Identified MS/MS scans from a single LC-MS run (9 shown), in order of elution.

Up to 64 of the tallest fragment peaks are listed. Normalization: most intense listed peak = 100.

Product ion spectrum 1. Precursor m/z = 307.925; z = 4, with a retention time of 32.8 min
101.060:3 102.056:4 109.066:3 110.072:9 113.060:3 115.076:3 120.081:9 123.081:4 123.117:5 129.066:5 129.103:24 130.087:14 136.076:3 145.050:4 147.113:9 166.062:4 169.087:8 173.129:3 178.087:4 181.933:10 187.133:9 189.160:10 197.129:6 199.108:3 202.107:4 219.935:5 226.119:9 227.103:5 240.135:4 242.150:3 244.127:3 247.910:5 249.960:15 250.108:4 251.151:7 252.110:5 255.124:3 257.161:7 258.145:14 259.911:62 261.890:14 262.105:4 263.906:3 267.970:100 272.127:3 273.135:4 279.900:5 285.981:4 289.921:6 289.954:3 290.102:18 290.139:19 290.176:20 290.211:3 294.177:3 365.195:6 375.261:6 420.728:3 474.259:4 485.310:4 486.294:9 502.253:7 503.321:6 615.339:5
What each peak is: [(147.113, "y1 +K"), (251.151, "b2 +IH"), (365.195, "b3 +N"), (502.253, "b4 +H"), (615.339, "b5 +L"), (129.103, "y1-18"), (130.087, "y1-17"), (257.161, "y2-18"), (258.145, "y2-17"), (474.259, "a4"), (102.056, "immonium E"), (110.072, "immonium H")]
Peptide matches:
1. IHNHLPEIQK, probable
Modified residues: none; Bonds covered: 5 of 9; Stretches of unproven order: I1-H2, P6-Q9

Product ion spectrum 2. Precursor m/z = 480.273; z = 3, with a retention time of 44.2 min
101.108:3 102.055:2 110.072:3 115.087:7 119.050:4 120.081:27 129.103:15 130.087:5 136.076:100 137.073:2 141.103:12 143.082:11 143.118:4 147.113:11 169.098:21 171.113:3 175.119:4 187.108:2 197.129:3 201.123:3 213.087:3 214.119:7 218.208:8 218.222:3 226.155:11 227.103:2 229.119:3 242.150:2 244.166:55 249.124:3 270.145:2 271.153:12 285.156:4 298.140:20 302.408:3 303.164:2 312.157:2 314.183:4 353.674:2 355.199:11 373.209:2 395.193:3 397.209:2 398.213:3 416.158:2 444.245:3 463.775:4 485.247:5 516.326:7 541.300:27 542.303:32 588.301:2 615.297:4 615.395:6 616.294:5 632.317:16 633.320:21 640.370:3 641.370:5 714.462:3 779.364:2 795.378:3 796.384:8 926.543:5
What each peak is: [(175.119, "y1 +R"), (516.326, "y3 +VK[GG]"), (615.395, "y4 +V"), (714.462, "y5 +V"), (926.543, "y7 +PD"), (463.775, "y7^2"), (143.082, "b2 +AA"), (214.119, "b3 +A"), (285.156, "b4 +A"), (115.087, "a2"), (102.055, "immonium E")]
Peptide matches:
1. AAAAVEPDVVVK[GG]R, probable
Modified residues: a diglycine remnant of ubiquitin on K12; Bonds covered: 8 of 12; Stretches of unproven order: V5-E6, P7-D8, V11-K12

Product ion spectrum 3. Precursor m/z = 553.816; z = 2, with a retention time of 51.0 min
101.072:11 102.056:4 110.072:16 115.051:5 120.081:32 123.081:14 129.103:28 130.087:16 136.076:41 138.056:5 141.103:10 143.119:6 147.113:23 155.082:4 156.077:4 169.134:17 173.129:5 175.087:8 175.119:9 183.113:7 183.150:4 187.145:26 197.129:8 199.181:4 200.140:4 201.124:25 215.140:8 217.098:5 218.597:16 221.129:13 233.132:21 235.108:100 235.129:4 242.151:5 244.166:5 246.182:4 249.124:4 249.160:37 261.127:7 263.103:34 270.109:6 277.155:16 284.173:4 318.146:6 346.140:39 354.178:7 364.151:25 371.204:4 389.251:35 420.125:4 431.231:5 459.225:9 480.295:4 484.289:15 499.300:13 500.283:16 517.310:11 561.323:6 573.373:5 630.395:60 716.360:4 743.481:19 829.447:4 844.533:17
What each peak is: [(147.113, "y1 +K"), (389.251, "y2 +K[GG]"), (517.310, "y3 +Q"), (630.395, "y4 +L"), (743.481, "y5 +I"), (844.533, "y6 +T"), (263.103, "b2 +DF"), (364.151, "b3 +T"), (129.103, "y1-18"), (130.087, "y1-17"), (499.300, "y3-18"), (500.283, "y3-17"), (346.140, "b3-18"), (459.225, "b4-18"), (235.108, "a2"), (187.145, "internal TI-28"), (197.129, "internal TI-18"), (215.140, "internal TI"), (221.129, "internal FT-28"), (242.151, "internal LQ"), (249.124, "internal FT"), (371.204, "internal QK[GG]"), (484.289, "internal LQK[GG]"), (101.072, "immonium Q"), (120.081, "immonium F")]
Peptide matches:
1. DFTILQK[GG]K, confident
Modified residues: a diglycine remnant of ubiquitin on K7; Bonds covered: 6 of 7; Stretches of unproven order: D1-F2

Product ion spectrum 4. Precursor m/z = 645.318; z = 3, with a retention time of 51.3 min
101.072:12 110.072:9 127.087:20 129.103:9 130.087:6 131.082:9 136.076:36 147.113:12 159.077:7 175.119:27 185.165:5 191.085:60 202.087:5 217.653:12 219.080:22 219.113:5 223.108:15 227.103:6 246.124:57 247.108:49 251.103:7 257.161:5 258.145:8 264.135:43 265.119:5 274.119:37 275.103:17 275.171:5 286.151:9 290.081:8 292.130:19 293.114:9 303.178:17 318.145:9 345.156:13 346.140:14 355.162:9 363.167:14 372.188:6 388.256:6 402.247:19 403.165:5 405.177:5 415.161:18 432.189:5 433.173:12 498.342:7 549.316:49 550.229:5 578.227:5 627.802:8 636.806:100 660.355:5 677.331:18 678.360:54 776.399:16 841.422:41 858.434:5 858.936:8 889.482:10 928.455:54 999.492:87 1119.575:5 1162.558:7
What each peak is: [(147.113, "y1 +K"), (275.171, "y2 +Q"), (388.256, "y3 +L"), (677.331, "y5 +C[Carbamidomethyl]E"), (776.399, "y6 +V"), (889.482, "y7 +L"), (1119.575, "y9 +TE"), (858.434, "y13^2"), (219.080, "b2 +M[Oxidation]A"), (129.103, "y1-18"), (130.087, "y1-17"), (257.161, "y2-18"), (258.145, "y2-17"), (191.085, "a2"), (101.072, "immonium Q"), (858.936, "y13^2 M+1")]
Peptide matches:
1. M[Oxidation]APEQK[GG]TELVC[Carbamidomethyl]ELQK, probable
Modified residues: oxidation on M1, a diglycine remnant of ubiquitin on K6 and carbamidomethylation on C11; Bonds covered: 8 of 14; Stretches of unproven order: M1-A2, P3-K6, T7-E8, C11-E12

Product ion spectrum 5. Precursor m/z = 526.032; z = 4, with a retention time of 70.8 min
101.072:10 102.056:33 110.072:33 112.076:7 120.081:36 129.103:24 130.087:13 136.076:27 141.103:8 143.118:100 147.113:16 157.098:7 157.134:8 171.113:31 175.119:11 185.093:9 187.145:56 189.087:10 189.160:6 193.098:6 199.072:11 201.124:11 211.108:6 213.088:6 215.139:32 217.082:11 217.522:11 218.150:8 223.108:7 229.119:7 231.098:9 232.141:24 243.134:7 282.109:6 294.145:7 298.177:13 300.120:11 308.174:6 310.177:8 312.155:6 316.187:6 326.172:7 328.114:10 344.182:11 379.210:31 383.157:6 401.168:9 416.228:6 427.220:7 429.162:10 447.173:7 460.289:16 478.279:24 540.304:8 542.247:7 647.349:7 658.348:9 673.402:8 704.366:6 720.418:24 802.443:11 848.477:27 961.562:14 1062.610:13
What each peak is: [(147.113, "y1 +K"), (218.150, "y2 +A"), (460.289, "y3 +K[GG]"), (673.402, "y5 +NV"), (802.443, "y6 +E"), (658.348, "y11^2"), (215.139, "b2 +TI"), (316.187, "b3 +T"), (129.103, "y1-18"), (130.087, "y1-17"), (201.124, "y2-17"), (298.177, "b3-18"), (540.304, "b5-18"), (187.145, "a2"), (282.109, "internal PSD-18"), (300.120, "internal PSD"), (326.172, "internal VEP"), (344.182, "internal TLE"), (401.168, "internal PSDT"), (429.162, "internal EPSD"), (102.056, "immonium E")]
Peptide matches:
1. TITLEVEPSDTIENVK[GG]AK, probable
Modified residues: a diglycine remnant of ubiquitin on K16; Bonds covered: 8 of 17; Stretches of unproven order: T1-I2, L4-E7, P8-I12, N14-V15

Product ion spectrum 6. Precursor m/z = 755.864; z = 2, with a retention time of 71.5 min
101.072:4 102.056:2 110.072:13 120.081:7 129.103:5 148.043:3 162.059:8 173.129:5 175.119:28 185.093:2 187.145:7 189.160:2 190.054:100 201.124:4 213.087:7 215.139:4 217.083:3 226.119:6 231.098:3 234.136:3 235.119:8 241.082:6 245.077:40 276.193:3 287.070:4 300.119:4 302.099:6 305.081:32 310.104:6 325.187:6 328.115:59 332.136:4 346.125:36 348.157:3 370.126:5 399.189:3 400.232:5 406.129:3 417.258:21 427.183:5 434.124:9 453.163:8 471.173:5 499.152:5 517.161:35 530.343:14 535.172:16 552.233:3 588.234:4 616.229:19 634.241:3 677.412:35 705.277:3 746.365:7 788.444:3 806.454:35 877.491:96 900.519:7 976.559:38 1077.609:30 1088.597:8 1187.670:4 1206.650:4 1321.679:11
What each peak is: [(175.119, "y1 +R"), (417.258, "y2 +K[GG]"), (530.343, "y3 +I"), (677.412, "y4 +F"), (806.454, "y5 +E"), (877.491, "y6 +A"), (976.559, "y7 +V"), (1077.609, "y8 +T"), (1206.650, "y9 +E"), (1321.679, "y10 +D"), (190.054, "b1 +[Acetyl]-M[Oxidation]"), (305.081, "b2 +D"), (434.124, "b3 +E"), (535.172, "b4 +T"), (634.241, "b5 +V"), (705.277, "b6 +A"), (400.232, "y2-17"), (788.444, "y5-18"), (241.082, "b2-64"), (287.070, "b2-18"), (370.126, "b3-64"), (471.173, "b4-64"), (517.161, "b4-18"), (616.229, "b5-18"), (162.059, "a1"), (406.129, "a3"), (173.129, "internal TV-28"), (201.124, "internal TV"), (213.087, "internal ET-18"), (217.083, "internal DE-28"), (231.098, "internal ET"), (245.077, "internal DE"), (328.115, "internal DET-18"), (346.125, "internal DET"), (348.157, "internal AEF"), (102.056, "immonium E"), (120.081, "immonium F")]
Peptide matches:
1. [Acetyl]-M[Oxidation]DETVAEFIK[GG]R, confident
Modified residues: acetylation on the N-terminus, oxidation on M1 and a diglycine remnant of ubiquitin on K10; Bonds covered: 10 of 10; Stretches of unproven order: none

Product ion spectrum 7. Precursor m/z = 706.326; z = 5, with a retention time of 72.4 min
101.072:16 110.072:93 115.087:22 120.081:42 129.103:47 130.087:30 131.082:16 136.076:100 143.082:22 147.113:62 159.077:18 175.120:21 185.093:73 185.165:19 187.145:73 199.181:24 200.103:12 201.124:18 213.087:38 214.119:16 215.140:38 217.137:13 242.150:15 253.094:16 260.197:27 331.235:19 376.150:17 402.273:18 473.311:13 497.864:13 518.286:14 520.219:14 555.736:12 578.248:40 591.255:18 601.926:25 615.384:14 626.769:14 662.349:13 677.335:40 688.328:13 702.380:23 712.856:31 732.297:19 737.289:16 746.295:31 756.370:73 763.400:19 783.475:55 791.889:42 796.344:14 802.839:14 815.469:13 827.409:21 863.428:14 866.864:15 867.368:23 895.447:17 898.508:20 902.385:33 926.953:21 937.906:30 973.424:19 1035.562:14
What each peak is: [(147.113, "y1 +K"), (260.197, "y2 +L"), (331.235, "y3 +A"), (402.273, "y4 +A"), (473.311, "y5 +A"), (615.384, "y7 +AA"), (783.475, "y9 +PA"), (898.508, "y10 +D"), (1035.562, "y11 +H"), (518.286, "y11^2"), (677.335, "y14^2 +SC[Carbamidomethyl]A"), (712.856, "y15^2 +A"), (756.370, "y16^2 +S"), (791.889, "y17^2 +A"), (827.409, "y18^2 +A"), (926.953, "y21^2 +GAA"), (213.087, "b2 +DP"), (376.150, "b3 +Y"), (746.295, "b12^2"), (497.864, "b12^3"), (802.839, "b13^2 +L"), (866.864, "b15^2 +AG"), (578.248, "b15^3"), (902.385, "b16^2 +A"), (601.926, "b16^3"), (937.906, "b17^2 +A"), (973.424, "b18^2 +A"), (129.103, "y1-18"), (130.087, "y1-17"), (737.289, "b12-18^2"), (185.093, "a2"), (115.087, "internal AA-28"), (131.082, "internal AS-28"), (143.082, "internal AA"), (159.077, "internal AS"), (200.103, "internal AGA"), (201.124, "internal LS"), (214.119, "internal AAA"), (242.150, "internal LAG"), (253.094, "internal HD"), (110.072, "immonium H"), (136.076, "immonium Y"), (867.368, "b15^2 M+1")]
Peptide matches:
1. DPYC[Carbamidomethyl]LSYHC[Carbamidomethyl]ASHLAGAAAASASC[Carbamidomethyl]AHDPAAAAAALK, confident
Modified residues: carbamidomethylation on C4, carbamidomethylation on C9 and carbamidomethylation on C23; Bonds covered: 21 of 34; Stretches of unproven order: D1-P2, C4-H12, S22-A24, P27-A28

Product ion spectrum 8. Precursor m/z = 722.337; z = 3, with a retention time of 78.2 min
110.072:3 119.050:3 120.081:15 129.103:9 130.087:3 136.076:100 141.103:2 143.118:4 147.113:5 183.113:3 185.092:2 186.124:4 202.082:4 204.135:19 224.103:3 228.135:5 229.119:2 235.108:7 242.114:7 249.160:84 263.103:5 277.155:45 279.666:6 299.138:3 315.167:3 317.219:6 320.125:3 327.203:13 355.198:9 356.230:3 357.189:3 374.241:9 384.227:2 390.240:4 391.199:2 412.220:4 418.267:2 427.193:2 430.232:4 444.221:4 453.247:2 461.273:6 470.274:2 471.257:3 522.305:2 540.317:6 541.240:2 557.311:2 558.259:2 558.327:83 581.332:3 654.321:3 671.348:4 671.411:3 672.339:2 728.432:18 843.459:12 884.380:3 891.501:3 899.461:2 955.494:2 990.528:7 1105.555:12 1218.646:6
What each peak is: [(147.113, "y1 +K"), (317.219, "y3 +GL"), (418.267, "y4 +T"), (581.332, "y5 +Y"), (955.494, "y9"), (884.380, "b6"), (129.103, "y1-18"), (130.087, "y1-17"), (412.220, "y7-18^2"), (891.501, "y9-64"), (110.072, "immonium H"), (120.081, "immonium F"), (136.076, "immonium Y")]
Peptide matches:
1. HFLC[Carbamidomethyl]YYYYGGM[Oxidation]IYTGLK, probable
Modified residues: carbamidomethylation on C4 and oxidation on M11; Bonds covered: 6 of 16; Stretches of unproven order: H1-Y6, G9-I12, G15-L16

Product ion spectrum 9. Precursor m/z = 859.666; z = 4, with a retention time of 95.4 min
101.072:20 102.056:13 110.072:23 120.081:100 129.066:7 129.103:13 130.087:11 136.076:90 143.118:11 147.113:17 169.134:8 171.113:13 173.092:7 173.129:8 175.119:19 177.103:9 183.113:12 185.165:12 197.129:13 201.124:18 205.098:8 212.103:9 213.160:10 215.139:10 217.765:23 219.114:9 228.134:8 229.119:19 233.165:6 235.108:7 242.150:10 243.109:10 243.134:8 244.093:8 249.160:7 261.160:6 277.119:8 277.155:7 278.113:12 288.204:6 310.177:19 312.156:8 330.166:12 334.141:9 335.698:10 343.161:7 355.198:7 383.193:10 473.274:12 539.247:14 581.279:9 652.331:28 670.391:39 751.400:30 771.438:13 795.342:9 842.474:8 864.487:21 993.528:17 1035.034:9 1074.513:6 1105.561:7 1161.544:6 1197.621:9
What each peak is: [(147.113, "y1 +K"), (310.177, "y2 +Y"), (539.247, "y4 +ND"), (652.331, "y5 +L"), (751.400, "y6 +V"), (864.487, "y7 +I"), (993.528, "y8 +E"), (1197.621, "y10 +GF"), (229.119, "b2 +LD"), (330.166, "b3 +T"), (129.103, "y1-18"), (130.087, "y1-17"), (312.156, "b3-18"), (383.193, "b4-18"), (795.342, "b15-18^2"), (201.124, "a2"), (143.118, "internal LG-28"), (171.113, "internal LG"), (173.092, "internal TA"), (177.103, "internal GF-28"), (185.165, "internal IV-28"), (197.129, "internal TI-18"), (205.098, "internal GF"), (213.160, "internal IV"), (215.139, "internal TI"), (228.134, "internal LN"), (235.108, "internal AY"), (243.109, "internal NQ"), (243.134, "internal EI"), (249.160, "internal IY-28"), (277.119, "internal FE"), (277.155, "internal IY"), (278.113, "internal YN"), (334.141, "internal GFE"), (343.161, "internal LND"), (101.072, "immonium Q"), (102.056, "immonium E"), (110.072, "immonium H"), (120.081, "immonium F"), (136.076, "immonium Y")]
Peptide matches:
1. LDTAYDDLGNSGHFTIIYNQGFEIVLNDYK, probable
Modified residues: none; Bonds covered: 10 of 29; Stretches of unproven order: L1-D2, A4-Q20, G21-F22, N27-D28

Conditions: Sample species: Homo sapiens. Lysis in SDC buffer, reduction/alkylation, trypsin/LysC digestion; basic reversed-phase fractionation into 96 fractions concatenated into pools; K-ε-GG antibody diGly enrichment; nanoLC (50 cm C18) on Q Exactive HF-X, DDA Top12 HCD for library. Conditions of this sample: strain: U2OS; material: cells; treatment: MG132 (proteasome inhibitor); dose: 10 µM; time: 4 h; medium: DMEM with 10% fetal bovine serum; extract: diGly (K-ε-GG) antibody enrichment; fraction: pool P1. Peptides were produced with trypsin as the protease. For these spectra the fragmentation method was HCD.